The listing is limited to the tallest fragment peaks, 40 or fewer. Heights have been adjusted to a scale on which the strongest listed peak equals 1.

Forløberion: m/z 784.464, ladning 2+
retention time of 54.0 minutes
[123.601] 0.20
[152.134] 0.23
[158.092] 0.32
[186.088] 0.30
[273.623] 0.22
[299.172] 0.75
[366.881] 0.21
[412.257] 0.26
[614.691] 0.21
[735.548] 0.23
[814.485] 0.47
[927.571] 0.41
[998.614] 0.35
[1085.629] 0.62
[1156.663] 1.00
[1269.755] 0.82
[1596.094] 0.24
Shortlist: {"NAILASALGDILQLR": "99%"}
Modifications: none; Chemical formula: C69H122N20O21; Theoretical neutral mass: 1566.9093 Da; Explained intensity: 77%; Bonds covered: 7 of 14; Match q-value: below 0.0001; Organism: Cellulophaga lytica; Residues the ladder does not order: N1-A2, G9-R15
Interpreted peaks: {"814.485": "y7", "927.571": "y8", "998.614": "y9", "1085.629": "y10", "1156.663": "y11", "1269.755": "y12", "186.088": "b2", "299.172": "b3", "412.257": "b4", "158.092": "a2"}

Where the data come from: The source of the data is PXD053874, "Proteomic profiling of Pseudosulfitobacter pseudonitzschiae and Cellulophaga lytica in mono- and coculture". Organisms in this study: Cellulophaga lytica and Pseudosulfitobacter pseudonitzschiae. Sample details: material: cells from agar colonies; medium: RMAR agar (1.2% agar). The protein sample was treated with trypsin for digestion. MS instrument: Orbitrap Exploris 480 | fragmentation: HCD.